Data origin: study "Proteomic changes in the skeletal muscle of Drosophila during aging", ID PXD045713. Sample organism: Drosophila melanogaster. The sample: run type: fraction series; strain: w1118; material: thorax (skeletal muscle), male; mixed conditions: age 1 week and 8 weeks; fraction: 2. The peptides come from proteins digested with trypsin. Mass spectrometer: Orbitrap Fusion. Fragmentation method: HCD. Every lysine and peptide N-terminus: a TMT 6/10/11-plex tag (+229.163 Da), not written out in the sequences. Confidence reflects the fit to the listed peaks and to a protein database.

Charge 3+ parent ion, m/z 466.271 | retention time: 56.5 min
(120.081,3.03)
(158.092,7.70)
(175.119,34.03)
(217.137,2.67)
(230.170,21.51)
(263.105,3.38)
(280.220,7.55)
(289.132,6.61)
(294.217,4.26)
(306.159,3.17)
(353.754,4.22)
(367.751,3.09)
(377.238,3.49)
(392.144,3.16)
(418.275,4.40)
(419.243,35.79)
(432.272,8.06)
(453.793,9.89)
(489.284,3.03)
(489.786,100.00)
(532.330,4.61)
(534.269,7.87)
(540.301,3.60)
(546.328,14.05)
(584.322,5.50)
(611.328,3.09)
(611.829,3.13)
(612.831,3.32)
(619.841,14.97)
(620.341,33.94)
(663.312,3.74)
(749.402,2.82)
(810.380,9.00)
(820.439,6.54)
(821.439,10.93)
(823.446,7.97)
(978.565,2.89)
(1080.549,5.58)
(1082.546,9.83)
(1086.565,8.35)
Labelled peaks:
175.119  y1+ +R
306.159  y2+ +M
419.243  y3+ +L
534.269  y4+ +D
663.312  y5+ +E
810.380  y6+ +F
294.217  b1++ +K
367.751  b2++ +F
432.272  b3++ +E
978.565  b4+ +D
489.786  b4++
546.328  b5++ +L
158.092  y1-NH3+
289.132  y2-NH3+
392.144  int FED
120.081  immonium F
230.170  tag ion
Proposed sequence: KFEDLMR [0.99]
Monoisotopic mass: 1395.7950 Da
Backbone bonds with an ion: 6 of 6
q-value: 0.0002
Organism: Drosophila melanogaster
Measured neutral mass: 1395.791 Da